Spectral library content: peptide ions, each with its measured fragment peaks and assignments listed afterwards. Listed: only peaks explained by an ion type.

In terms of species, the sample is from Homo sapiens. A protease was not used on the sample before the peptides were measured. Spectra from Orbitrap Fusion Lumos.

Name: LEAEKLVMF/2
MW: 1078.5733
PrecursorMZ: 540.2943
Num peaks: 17
104.053 17 imm(M)
120.081 26 imm(F)
166.087 45 y1
215.140 95 a2
243.135 74 b2
297.128 29 y2
571.311 15 b5
637.376 12 y5
666.385 11 b6-H2O
684.395 35 b6
755.471 17 a7
766.419 12 y6
783.465 71 b7
837.458 100 y7
914.505 36 b8
948.493 8 y8-H2O
966.500 36 y8
ID confidence: very strong